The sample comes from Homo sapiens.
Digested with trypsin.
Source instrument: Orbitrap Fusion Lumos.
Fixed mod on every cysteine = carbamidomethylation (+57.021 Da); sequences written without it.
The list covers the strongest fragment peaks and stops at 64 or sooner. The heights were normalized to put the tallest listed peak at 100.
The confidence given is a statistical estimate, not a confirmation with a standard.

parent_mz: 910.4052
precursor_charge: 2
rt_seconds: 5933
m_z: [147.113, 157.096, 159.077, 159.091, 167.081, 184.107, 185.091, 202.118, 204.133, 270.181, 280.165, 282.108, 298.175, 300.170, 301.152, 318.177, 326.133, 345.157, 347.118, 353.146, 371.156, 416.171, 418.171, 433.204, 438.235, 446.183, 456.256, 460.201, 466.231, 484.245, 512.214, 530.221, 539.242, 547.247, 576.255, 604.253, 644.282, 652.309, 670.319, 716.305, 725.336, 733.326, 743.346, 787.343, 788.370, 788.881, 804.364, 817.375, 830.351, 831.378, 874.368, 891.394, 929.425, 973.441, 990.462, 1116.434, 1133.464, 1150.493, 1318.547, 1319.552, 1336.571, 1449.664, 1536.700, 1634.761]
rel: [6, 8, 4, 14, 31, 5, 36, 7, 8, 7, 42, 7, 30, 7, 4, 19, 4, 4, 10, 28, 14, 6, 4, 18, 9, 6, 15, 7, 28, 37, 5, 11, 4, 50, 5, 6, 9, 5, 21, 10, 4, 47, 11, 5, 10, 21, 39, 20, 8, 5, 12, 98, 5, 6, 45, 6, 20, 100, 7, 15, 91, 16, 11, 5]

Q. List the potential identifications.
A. ADPSLWCVSAWNDNGK 99%

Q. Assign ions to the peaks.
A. 147.113 -> y1+ | 204.133 -> y2+ | 318.177 -> y3+ | 433.204 -> y4+ | 547.247 -> y5+ | 733.326 -> y6+ | 804.364 -> y7+ | 891.394 -> y8+ | 990.462 -> y9+ | 1150.493 -> y10+ | 1336.571 -> y11+ | 1449.664 -> y12+ | 725.336 -> y12++ | 1536.700 -> y13+ | 817.375 -> y14++ | 371.156 -> b4+ | 484.245 -> b5+ | 670.319 -> b6+ | 830.351 -> b7+ | 929.425 -> b8+ | 301.152 -> y3-NH3+ | 530.221 -> y5-NH3+ | 716.305 -> y6-NH3+ | 787.343 -> y7-NH3+ | 874.368 -> y8-NH3+ | 973.441 -> y9-NH3+ | 1133.464 -> y10-NH3+ | 1319.552 -> y11-NH3+ | 353.146 -> b4-H2O+ | 466.231 -> b5-H2O+ | 652.309 -> b6-H2O+ | 159.077 -> a2+ | 157.096 -> int(PS-CO) | 167.081 -> int(PS-H2O) | 185.091 -> int(PS) | 280.165 -> int(PSL-H2O) | 298.175 -> int(PSL) | 300.170 -> int(LW) | 345.157 -> int(SAW) | 347.118 -> int(WC) | 446.183 -> int(WCV) | 460.201 -> int(LWC) | 644.282 -> int(PSLWC) | 159.091 -> imm W

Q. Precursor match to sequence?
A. Calculated m/z 910.4070 implies an error of -2.0 ppm.

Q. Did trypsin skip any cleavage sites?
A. Zero.

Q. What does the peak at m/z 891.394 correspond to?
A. m/z 891.394: y8+, the last 8 residues (SAWNDNGK), charge 1+.

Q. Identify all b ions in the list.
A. b4, b5, b6, b7 and b8.